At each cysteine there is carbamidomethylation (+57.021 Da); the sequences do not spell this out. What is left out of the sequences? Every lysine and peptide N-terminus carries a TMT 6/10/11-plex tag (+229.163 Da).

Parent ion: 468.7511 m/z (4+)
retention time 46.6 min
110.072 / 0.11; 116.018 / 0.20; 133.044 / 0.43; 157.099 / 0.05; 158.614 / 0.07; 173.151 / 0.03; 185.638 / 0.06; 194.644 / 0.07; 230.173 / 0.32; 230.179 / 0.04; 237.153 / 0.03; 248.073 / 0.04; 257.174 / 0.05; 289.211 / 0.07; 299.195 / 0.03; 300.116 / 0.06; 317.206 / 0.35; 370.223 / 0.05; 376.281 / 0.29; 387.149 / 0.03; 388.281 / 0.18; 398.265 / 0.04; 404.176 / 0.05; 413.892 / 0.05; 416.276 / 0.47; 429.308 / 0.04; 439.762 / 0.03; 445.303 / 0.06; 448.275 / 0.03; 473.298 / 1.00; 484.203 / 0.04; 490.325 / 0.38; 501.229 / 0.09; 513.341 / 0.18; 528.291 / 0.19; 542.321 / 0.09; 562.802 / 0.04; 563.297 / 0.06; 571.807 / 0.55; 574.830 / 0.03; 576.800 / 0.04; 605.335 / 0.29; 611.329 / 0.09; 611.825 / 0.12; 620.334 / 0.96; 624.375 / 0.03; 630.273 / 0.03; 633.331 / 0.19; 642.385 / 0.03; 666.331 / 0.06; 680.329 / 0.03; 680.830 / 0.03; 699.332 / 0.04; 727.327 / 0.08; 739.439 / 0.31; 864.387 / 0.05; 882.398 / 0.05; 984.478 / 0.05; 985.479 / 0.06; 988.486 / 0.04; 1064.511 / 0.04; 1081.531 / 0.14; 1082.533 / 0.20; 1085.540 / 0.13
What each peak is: 376.281 is y1 +K, 513.341 is y2 +H, 257.174 is y2 2+, 642.385 is y3 +E, 739.439 is y4 +P, 370.223 is y4 2+, 448.275 is y5 2+ +R, 528.291 is y6 2+ +C, 571.807 is y7 2+ +S, 620.334 is y8 2+ +P, 413.892 is y8 3+, 317.206 is b1 +S, 416.276 is b2 +V, 473.298 is b3 +G, 633.331 is b4 +C, 680.329 is b10 2+, 624.375 is y3-H2O, 439.762 is y5-NH3 2+, 562.802 is y7-H2O 2+, 563.297 is y7-NH3 2+, 611.329 is y8-H2O 2+, 611.825 is y8-NH3 2+, 398.265 is b2-H2O, 289.211 is a1, 388.281 is a2, 445.303 is a3, 605.335 is a4, 157.099 is int. VG, 248.073 is int. SC, 404.176 is int. SCR, 501.229 is int. PSCR, 727.327 is int. PSCRPE, 110.072 is imm H, 133.044 is imm C(cam), 230.173 is tag ion, 680.830 is b10 2+ isotope
Possible identities:
- SVGCPSCRPEHK [near certain]
Formula: C72[13C]8H132N22[15N]2O23S2; Precursor mass error: +10.9 ppm; Intensity explained: 77%; Bonds covered: 11 of 11; Protein: Histidine--tRNA ligase (hisS, B8FQR7); Location: 165-176; Neutral mass: 1870.975 Da; Order taken from the database: none

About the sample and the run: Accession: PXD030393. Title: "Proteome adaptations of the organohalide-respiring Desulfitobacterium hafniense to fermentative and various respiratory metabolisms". Origin (species): Desulfitobacterium hafniense DCB-2. Sample details: strain: DCB-2; material: cells; extract: OFF-Gel peptide fraction; fraction: 12. Peptides were generated by digestion with trypsin. Acquisition: HCD on Orbitrap Fusion Lumos.